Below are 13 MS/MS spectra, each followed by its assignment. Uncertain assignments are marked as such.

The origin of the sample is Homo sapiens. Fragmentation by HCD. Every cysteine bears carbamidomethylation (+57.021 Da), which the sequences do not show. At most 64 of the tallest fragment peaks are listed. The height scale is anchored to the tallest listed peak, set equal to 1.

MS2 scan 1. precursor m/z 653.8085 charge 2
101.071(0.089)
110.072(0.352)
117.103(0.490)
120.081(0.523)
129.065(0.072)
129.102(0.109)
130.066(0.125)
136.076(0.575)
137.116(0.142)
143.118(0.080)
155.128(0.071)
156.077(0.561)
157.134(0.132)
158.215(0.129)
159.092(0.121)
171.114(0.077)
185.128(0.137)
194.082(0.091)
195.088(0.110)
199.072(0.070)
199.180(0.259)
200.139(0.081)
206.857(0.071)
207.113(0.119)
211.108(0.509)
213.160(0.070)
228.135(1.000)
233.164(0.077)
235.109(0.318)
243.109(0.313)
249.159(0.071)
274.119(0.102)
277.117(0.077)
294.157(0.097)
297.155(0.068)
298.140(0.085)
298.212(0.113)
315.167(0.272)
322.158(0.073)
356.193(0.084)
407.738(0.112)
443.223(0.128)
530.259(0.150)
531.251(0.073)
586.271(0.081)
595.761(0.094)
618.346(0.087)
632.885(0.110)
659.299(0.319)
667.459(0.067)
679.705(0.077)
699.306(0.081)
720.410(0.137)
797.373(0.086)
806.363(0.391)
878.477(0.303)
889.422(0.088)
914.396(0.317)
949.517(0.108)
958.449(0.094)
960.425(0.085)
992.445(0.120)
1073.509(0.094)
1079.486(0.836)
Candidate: VQSWFESSLSH (0.99)
Ion assignments: [(228.14, "b2"), (1079.49, "y9"), (156.08, "y1"), (120.08, "immonium F"), (211.11, "b2-NH3"), (806.36, "y7"), (110.07, "immonium H"), (659.30, "y6"), (243.11, "y2"), (315.17, "b3"), (530.26, "y5"), (443.22, "y4"), (159.09, "immonium W"), (992.45, "y8"), (274.12, "internal SW"), (595.76, "y10-NH3^2+"), (101.07, "immonium Q"), (298.14, "b3-NH3"), (356.19, "y3"), (200.14, "a2"), (277.12, "internal FE"), (297.16, "b3-H2O")]

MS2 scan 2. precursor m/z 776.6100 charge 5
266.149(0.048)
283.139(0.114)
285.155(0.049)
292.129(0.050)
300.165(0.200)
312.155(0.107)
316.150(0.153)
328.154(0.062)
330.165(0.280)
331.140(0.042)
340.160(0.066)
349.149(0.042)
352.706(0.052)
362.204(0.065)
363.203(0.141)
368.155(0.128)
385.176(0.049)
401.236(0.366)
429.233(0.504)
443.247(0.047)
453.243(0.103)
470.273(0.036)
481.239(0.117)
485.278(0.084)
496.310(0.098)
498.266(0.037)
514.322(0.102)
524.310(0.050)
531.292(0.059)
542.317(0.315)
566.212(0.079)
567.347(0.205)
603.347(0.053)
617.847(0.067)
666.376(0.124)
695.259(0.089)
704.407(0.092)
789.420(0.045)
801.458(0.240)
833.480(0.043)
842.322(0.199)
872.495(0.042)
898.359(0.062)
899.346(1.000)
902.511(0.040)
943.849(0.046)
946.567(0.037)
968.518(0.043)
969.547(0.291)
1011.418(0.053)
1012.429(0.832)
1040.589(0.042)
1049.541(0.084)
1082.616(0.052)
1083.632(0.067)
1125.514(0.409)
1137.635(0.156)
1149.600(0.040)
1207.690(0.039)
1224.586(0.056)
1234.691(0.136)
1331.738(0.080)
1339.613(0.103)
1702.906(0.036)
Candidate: SKVFFRAGVLAHLEEERDLKITDVIIGFQ(deam)ACCR (0.90)
Ion assignments: [(899.35, "y7"), (1012.43, "y8"), (429.23, "internal ITDV"), (1125.51, "y9"), (330.17, "internal ITD"), (842.32, "y6"), (316.15, "internal TDV"), (312.16, "internal ITD-H2O"), (1339.61, "y11"), (695.26, "y5"), (566.21, "y4"), (1224.59, "y10")]
Probably co-isolated: LTSTVM(ox)LWLQTNK/2 at m/z 775.92, with y3 362.20, y5 603.35, y6 789.42, y7 902.51, y8 1049.54

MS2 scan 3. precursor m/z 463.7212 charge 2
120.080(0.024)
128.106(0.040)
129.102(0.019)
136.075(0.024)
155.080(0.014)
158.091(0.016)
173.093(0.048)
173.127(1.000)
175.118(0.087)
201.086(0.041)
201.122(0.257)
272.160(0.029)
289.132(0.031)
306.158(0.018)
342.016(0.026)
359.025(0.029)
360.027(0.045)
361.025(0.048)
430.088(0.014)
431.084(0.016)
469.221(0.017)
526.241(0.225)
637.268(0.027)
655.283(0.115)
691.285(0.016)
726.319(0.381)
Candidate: SLAEGYMR (0.99)
Ion assignments: [(173.13, "a2"), (726.32, "y6"), (201.12, "b2"), (526.24, "y4"), (655.28, "y5"), (175.12, "y1"), (173.09, "internal AE-CO"), (201.09, "internal AE"), (289.13, "y2-NH3"), (272.16, "b3"), (637.27, "y5-H2O"), (136.08, "immonium Y"), (306.16, "y2"), (469.22, "y3"), (158.09, "y1-NH3")]

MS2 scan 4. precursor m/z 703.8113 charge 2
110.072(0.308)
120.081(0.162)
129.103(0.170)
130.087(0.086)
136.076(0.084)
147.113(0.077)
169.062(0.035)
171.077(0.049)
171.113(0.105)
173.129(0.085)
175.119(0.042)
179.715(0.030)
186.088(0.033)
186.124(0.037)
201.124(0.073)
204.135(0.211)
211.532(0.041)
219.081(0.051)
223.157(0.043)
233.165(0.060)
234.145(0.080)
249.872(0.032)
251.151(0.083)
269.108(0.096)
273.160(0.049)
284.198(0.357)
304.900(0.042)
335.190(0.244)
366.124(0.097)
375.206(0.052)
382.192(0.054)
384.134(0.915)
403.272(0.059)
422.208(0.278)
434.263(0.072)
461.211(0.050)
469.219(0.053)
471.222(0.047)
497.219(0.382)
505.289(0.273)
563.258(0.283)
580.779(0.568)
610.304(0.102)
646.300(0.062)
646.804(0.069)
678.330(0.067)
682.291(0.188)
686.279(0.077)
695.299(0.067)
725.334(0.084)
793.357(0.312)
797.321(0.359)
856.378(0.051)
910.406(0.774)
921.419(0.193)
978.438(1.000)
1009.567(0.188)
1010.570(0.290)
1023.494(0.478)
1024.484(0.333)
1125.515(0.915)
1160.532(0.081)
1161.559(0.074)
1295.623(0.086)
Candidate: DMHLLDMESMGK (0.99)
Ion assignments: [(384.13, "b3"), (910.41, "y8"), (580.78, "y10^2+"), (1023.49, "y9"), (497.22, "b4"), (797.32, "y7"), (110.07, "immonium H"), (422.21, "y4"), (204.14, "y2"), (682.29, "y6"), (129.10, "y1-H2O"), (610.30, "b5"), (366.12, "b3-H2O"), (269.11, "internal MH"), (130.09, "y1-NH3"), (725.33, "b6"), (251.15, "internal HL"), (147.11, "y1"), (646.80, "y11^2+ isotope"), (695.30, "p-NH3^2+"), (646.30, "y11^2+"), (382.19, "internal MHL"), (856.38, "b7"), (219.08, "a2"), (223.16, "internal HL-CO"), (186.12, "y2-H2O")]

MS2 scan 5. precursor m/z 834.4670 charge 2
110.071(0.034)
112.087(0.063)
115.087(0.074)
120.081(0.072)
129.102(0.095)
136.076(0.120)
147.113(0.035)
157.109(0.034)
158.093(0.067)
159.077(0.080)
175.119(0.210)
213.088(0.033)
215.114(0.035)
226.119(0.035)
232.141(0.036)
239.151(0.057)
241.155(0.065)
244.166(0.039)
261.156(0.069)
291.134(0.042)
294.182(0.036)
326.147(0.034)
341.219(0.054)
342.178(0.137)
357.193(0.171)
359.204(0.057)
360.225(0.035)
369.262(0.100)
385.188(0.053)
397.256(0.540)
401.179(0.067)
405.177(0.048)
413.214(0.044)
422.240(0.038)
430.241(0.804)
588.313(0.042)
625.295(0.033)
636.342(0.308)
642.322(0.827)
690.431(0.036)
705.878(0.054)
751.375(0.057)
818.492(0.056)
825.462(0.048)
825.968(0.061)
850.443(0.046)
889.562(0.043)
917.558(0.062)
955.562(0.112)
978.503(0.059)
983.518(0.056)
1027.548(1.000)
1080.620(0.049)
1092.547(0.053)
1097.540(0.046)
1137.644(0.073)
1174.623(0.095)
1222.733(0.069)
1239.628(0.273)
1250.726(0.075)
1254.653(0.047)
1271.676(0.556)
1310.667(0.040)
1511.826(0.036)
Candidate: (carb)-KKPPFSDKPSIPAGR (0.80); alternatively K(carb)KPPFSDKPSIPAGR (0.05)
Ion assignments (best match): [(1027.55, "y10"), (1271.68, "y12"), (397.26, "b3"), (636.34, "y12^2+"), (175.12, "y1"), (369.26, "a3"), (1174.62, "y11"), (120.08, "immonium F"), (158.09, "y1-NH3"), (112.09, "immonium R-NH3"), (825.97, "p-H2O^2+ isotope"), (825.46, "p-H2O^2+"), (1254.65, "y12-NH3"), (413.21, "b7-H2O^2+"), (232.14, "y2"), (215.11, "y2-NH3"), (226.12, "internal PAG"), (157.11, "y1-H2O")]

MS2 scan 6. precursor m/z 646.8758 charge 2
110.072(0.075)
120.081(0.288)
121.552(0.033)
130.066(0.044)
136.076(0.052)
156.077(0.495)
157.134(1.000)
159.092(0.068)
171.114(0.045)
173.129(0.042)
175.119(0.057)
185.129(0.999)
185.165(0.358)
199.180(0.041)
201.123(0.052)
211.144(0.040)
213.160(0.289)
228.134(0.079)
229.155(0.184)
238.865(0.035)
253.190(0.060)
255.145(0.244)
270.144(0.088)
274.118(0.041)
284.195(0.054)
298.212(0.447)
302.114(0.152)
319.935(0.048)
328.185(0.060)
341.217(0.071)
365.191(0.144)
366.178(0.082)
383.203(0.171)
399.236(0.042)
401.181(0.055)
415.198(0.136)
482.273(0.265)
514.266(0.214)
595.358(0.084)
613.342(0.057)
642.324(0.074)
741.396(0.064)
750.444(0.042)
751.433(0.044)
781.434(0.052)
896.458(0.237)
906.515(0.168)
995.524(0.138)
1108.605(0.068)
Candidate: AILVDWLVQVH (0.99)
Ion assignments: [(157.13, "a2"), (185.13, "b2"), (156.08, "y1"), (298.21, "b3"), (185.17, "internal LV-CO"), (213.16, "internal LV"), (482.27, "y4"), (255.15, "y2"), (896.46, "y7"), (514.27, "internal LVDW"), (383.20, "y3"), (302.11, "internal DW"), (365.19, "y3-H2O"), (995.52, "y8"), (415.20, "internal DWL"), (595.36, "y5"), (366.18, "y3-NH3"), (228.13, "internal VQ"), (110.07, "immonium H"), (341.22, "internal LVQ"), (1108.61, "y9"), (159.09, "immonium W"), (328.19, "internal LVD"), (401.18, "internal VDW"), (781.43, "y6"), (399.24, "internal WLV"), (274.12, "internal DW-CO")]

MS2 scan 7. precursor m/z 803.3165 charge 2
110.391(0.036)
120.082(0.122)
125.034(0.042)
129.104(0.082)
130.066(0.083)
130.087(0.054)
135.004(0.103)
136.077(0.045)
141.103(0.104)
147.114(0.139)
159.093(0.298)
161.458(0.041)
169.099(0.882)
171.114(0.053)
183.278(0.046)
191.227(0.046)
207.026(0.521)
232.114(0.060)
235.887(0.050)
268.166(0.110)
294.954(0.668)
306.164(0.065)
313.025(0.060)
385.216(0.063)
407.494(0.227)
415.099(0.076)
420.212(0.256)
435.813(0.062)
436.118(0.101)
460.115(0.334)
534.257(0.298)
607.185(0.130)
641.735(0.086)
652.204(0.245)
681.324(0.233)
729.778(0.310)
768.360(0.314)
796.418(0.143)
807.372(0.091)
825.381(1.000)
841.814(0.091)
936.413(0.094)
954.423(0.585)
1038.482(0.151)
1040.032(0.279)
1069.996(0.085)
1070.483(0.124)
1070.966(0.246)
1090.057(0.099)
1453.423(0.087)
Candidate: (carb)-N(deam)WFCEGSFNGSEK (0.85)
Ion assignments: [(825.38, "y8"), (954.42, "y9"), (768.36, "y7"), (159.09, "immonium W"), (534.26, "y5"), (420.21, "y4"), (681.32, "y6"), (147.11, "y1"), (120.08, "immonium F"), (936.41, "y9-H2O"), (807.37, "y8-H2O"), (129.10, "y1-H2O"), (130.09, "y1-NH3")]

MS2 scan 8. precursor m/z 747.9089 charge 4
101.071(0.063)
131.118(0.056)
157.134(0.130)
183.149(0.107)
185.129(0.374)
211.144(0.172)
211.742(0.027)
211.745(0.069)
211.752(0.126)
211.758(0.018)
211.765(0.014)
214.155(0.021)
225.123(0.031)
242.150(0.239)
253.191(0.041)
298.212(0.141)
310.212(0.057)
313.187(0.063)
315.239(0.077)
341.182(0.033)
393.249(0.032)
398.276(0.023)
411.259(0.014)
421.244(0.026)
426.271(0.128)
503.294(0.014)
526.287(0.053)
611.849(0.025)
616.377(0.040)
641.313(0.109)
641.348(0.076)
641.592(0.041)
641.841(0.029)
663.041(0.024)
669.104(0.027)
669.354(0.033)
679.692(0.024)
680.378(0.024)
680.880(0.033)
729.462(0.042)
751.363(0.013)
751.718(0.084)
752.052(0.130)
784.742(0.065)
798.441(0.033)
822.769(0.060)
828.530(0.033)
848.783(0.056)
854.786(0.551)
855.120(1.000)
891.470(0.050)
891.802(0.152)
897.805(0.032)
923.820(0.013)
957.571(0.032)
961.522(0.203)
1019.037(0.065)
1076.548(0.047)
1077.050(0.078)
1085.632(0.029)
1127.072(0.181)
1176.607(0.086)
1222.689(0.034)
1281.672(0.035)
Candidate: IALQPLVTDDPTQVHHHQEVILVQTR via the M+1 peak (0.90)
Ion assignments: [(855.12, "y22^3+ isotope"), (854.79, "y22^3+"), (185.13, "b2"), (242.15, "internal LQ"), (961.52, "y16^2+"), (1127.07, "y19^2+"), (211.14, "internal PL"), (298.21, "b3"), (752.05, "y19^3+ isotope"), (157.13, "a2"), (426.27, "b4"), (641.31, "internal PLVTDD"), (183.15, "internal PL-CO"), (1176.61, "y20^2+"), (751.72, "y19^3+"), (1077.05, "y18^2+ isotope"), (641.35, "y16^3+"), (784.74, "y20^3+"), (1019.04, "y17^2+"), (313.19, "internal ALQ"), (101.07, "immonium Q"), (310.21, "internal PLV"), (526.29, "internal PLVTD"), (1076.55, "y18^2+"), (729.46, "y6"), (616.38, "y5"), (1281.67, "y22^2+"), (1222.69, "y10"), (680.88, "y11^2+ isotope"), (828.53, "y7"), (798.44, "y13^2+"), (957.57, "y8"), (1085.63, "y9"), (611.85, "y10^2+"), (679.69, "y17^3+"), (680.38, "y11^2+"), (398.28, "a4"), (214.16, "internal LQ-CO"), (503.29, "y4"), (411.26, "internal PLVT")]

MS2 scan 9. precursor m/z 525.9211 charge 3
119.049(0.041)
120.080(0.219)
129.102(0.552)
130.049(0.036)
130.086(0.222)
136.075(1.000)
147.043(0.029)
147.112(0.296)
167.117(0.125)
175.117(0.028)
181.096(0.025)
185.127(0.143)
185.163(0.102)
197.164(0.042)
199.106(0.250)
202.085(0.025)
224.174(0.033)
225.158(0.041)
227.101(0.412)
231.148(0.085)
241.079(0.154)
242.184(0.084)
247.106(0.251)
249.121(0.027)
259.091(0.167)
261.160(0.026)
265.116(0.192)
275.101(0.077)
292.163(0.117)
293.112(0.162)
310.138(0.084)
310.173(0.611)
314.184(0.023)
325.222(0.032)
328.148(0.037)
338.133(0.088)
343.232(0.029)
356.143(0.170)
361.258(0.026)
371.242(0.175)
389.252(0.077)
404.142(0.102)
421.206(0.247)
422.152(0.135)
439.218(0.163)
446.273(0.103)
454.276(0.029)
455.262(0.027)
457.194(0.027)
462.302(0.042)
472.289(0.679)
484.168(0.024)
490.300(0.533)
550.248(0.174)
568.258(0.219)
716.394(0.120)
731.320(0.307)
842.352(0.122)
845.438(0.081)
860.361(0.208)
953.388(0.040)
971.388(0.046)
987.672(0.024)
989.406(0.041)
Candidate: KLFTPEEYEEYK (0.99)
Ion assignments: [(136.08, "immonium Y"), (472.29, "b4-H2O"), (310.17, "y2"), (129.10, "y1-H2O"), (490.30, "b4"), (227.10, "internal PE"), (731.32, "y5"), (147.11, "y1"), (199.11, "internal TP"), (421.21, "y3-H2O"), (130.09, "y1-NH3"), (568.26, "y4"), (120.08, "immonium F"), (860.36, "y6"), (265.12, "internal EY-CO"), (371.24, "b3-H2O"), (550.25, "y4-H2O"), (356.14, "internal PEE"), (259.09, "internal EE"), (439.22, "y3"), (293.11, "internal EY"), (241.08, "internal EE-H2O"), (422.15, "internal EEY"), (842.35, "y6-H2O"), (716.39, "b6"), (292.16, "y2-H2O"), (404.14, "internal EEY-H2O"), (338.13, "internal PEE-H2O"), (310.14, "internal TPE-H2O"), (242.18, "b2"), (845.44, "b7"), (275.10, "internal EY-H2O"), (389.25, "b3"), (971.39, "y7-H2O"), (462.30, "a4"), (225.16, "b2-NH3"), (989.41, "y7"), (328.15, "internal TPE"), (224.17, "b2-H2O"), (249.12, "internal FT"), (261.16, "internal LF"), (361.26, "a3"), (181.10, "internal TP-H2O")]

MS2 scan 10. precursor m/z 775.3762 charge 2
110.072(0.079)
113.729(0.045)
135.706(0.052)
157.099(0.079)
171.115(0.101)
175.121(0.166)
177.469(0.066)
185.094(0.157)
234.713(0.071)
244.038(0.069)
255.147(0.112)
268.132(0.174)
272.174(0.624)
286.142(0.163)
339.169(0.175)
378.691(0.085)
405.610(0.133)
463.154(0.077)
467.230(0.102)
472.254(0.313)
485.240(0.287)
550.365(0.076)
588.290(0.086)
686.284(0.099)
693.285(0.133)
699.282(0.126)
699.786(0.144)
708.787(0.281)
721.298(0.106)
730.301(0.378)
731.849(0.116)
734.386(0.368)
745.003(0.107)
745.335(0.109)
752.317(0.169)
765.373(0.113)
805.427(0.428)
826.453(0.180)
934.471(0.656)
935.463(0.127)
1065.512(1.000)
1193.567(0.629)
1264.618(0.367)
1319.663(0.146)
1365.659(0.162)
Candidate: SPTAQMEAYVAEPR (0.99)
Ion assignments: [(1065.51, "y9"), (934.47, "y8"), (1193.57, "y10"), (272.17, "y2"), (805.43, "y7"), (734.39, "y6"), (1264.62, "y11"), (472.25, "y4"), (485.24, "b5"), (339.17, "b4-H2O"), (268.13, "b3-H2O"), (175.12, "y1"), (286.14, "b3"), (1365.66, "y12"), (185.09, "b2"), (255.15, "y2-NH3"), (467.23, "b5-H2O"), (171.12, "internal VA"), (588.29, "y10-H2O^2+"), (157.10, "a2")]

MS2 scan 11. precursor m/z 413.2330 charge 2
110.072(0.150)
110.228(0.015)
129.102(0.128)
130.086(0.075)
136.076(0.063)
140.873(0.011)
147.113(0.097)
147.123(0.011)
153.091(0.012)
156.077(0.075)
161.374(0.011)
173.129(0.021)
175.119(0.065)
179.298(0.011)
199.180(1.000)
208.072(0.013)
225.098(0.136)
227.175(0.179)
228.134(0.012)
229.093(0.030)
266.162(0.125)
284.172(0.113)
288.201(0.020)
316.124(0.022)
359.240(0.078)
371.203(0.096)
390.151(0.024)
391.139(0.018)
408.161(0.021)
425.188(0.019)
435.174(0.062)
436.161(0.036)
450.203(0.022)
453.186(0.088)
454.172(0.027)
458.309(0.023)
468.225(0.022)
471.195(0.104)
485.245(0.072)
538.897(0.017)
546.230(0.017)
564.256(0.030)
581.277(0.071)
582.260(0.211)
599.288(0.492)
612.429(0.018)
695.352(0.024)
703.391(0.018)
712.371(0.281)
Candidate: LLNNSHK (0.99)
Ion assignments: [(199.18, "a2"), (599.29, "y5"), (712.37, "y6"), (582.26, "y5-NH3"), (227.18, "b2"), (110.07, "immonium H"), (225.10, "internal SH"), (129.10, "y1-H2O"), (266.16, "y2-H2O"), (284.17, "y2"), (147.11, "y1"), (371.20, "y3"), (453.19, "internal NNSH"), (130.09, "y1-NH3"), (485.25, "y4"), (581.28, "y5-H2O"), (229.09, "internal NN"), (695.35, "y6-NH3"), (316.12, "internal NNS"), (228.13, "internal LN")]

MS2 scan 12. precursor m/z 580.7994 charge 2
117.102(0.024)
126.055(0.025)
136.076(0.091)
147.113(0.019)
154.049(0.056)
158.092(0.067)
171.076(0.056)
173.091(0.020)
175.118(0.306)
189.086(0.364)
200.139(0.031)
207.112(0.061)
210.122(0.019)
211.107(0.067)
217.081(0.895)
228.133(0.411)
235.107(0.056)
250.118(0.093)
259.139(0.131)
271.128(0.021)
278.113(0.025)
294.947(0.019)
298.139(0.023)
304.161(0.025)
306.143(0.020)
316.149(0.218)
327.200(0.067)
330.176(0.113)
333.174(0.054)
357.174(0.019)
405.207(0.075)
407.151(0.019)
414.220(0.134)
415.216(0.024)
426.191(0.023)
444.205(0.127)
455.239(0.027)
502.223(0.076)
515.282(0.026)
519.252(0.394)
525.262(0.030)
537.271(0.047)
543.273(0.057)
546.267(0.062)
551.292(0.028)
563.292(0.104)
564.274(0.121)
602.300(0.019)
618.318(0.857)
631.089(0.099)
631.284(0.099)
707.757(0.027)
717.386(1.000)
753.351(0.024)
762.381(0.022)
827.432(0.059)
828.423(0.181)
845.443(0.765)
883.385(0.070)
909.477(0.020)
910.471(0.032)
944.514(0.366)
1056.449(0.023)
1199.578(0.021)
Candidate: SEVQVVNTER (0.99)
Ion assignments: [(717.39, "y6"), (217.08, "b2"), (618.32, "y5"), (845.44, "y7"), (228.13, "internal VQ"), (519.25, "y4"), (944.51, "y8"), (189.09, "a2"), (175.12, "y1"), (316.15, "b3"), (828.42, "y7-NH3"), (414.22, "y7-H2O^2+"), (444.21, "b4"), (502.22, "y4-NH3"), (405.21, "y3"), (158.09, "y1-NH3"), (327.20, "internal VQV"), (827.43, "y7-H2O"), (543.27, "b5"), (200.14, "internal VQ-CO"), (525.26, "b5-H2O"), (515.28, "a5"), (304.16, "y2"), (298.14, "b3-H2O"), (357.17, "internal EVQ")]

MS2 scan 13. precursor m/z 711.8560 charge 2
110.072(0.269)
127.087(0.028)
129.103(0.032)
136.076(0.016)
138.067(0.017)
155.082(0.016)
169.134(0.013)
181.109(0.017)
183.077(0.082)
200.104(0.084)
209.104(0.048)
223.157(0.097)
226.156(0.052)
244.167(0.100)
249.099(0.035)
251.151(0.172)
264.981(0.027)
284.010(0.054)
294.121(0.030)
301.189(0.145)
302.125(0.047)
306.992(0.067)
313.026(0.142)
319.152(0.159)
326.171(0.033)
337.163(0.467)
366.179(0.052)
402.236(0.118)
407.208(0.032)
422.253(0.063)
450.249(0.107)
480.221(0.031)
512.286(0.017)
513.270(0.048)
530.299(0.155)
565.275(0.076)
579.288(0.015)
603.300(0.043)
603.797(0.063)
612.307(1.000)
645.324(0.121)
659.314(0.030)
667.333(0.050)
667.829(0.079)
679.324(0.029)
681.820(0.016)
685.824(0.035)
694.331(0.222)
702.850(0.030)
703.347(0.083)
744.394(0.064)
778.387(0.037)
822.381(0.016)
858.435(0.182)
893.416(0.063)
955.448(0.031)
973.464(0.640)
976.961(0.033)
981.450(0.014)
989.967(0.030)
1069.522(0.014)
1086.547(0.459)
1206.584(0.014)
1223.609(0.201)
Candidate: AQHLDNVDQTGPK (0.99)
Ion assignments: [(612.31, "y11^2+"), (973.46, "y9"), (337.16, "b3"), (1086.55, "y10"), (110.07, "immonium H"), (1223.61, "y11"), (858.44, "y8"), (251.15, "internal HL"), (319.15, "b3-H2O"), (530.30, "y5"), (301.19, "y3"), (645.32, "y6"), (402.24, "y4"), (450.25, "b4"), (244.17, "y2"), (223.16, "internal HL-CO"), (200.10, "b2"), (703.35, "p-NH3^2+"), (183.08, "b2-NH3"), (667.83, "y12-NH3^2+"), (565.28, "b5"), (744.39, "y7"), (603.80, "y11-NH3^2+"), (422.25, "a4"), (893.42, "b8"), (366.18, "internal HLD"), (226.16, "y2-H2O"), (667.33, "y12-H2O^2+"), (513.27, "y5-NH3"), (603.30, "y11-H2O^2+"), (778.39, "b7"), (129.10, "y1-H2O"), (480.22, "internal HLDN"), (955.45, "y9-H2O"), (702.85, "p-H2O^2+"), (679.32, "b6"), (127.09, "internal GP-CO"), (512.29, "y5-H2O"), (155.08, "internal GP"), (1069.52, "y10-NH3"), (1206.58, "y11-NH3")]